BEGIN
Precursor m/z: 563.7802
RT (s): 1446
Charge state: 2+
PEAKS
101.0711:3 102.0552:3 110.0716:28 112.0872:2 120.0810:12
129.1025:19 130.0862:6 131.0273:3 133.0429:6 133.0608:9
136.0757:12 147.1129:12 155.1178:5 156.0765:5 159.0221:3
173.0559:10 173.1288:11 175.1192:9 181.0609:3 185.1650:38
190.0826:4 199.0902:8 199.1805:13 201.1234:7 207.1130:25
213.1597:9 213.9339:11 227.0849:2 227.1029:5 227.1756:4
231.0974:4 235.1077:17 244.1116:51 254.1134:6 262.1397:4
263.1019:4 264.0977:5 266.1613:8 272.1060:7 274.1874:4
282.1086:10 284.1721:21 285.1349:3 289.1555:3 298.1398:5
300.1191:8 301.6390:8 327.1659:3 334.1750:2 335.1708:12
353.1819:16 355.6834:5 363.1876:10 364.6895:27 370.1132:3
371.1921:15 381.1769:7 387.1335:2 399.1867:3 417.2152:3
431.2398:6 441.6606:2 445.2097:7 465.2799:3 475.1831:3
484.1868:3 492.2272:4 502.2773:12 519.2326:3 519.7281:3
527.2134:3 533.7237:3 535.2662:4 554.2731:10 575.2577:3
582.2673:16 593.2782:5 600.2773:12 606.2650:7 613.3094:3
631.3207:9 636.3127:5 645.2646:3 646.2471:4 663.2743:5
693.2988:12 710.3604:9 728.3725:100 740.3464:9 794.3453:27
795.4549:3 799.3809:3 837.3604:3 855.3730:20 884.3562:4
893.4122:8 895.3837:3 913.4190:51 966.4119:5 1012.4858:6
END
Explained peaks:
m/z 147.1129: y1
m/z 284.1721: y2
m/z 431.2398: y3
m/z 502.2773: y4
m/z 631.3207: y5
m/z 728.3725: y6
m/z 364.6895: y6 2+
m/z 300.1191: b3
m/z 399.1867: b4
m/z 129.1025: y1-H2O
m/z 130.0862: y1-NH3
m/z 266.1613: y2-H2O
m/z 613.3094: y5-H2O
m/z 710.3604: y6-H2O
m/z 355.6834: y6-H2O 2+
m/z 181.0609: b2-H2O
m/z 282.1086: b3-H2O
m/z 381.1769: b4-H2O
m/z 371.1921: a4
m/z 298.1398: int(PEA)
m/z 445.2097: int(PEAF)
m/z 582.2673: int(PEAFH)
m/z 101.0711: immonium Q
m/z 102.0552: immonium E
m/z 110.0716: immonium H
m/z 120.0810: immonium F
Peptide candidates:
- (pyro)-QSTVPEAFHK (prob. 99%)
Modified residues: cyclisation to pyroglutamate on the N-terminus | Mass error: +0.3 ppm | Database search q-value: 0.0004 | Neutral mass: 1125.546 Da

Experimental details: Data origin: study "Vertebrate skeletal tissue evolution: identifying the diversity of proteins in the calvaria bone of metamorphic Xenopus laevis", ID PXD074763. The sample analysed here came from Xenopus laevis. Sample details: material: calvaria bone (frontoparietal); time: stage NF60 (metamorphic tadpole). Protease for the digest: trypsin. For these measurements the instrument was Q Exactive HF-X and fragmentation was done by HCD.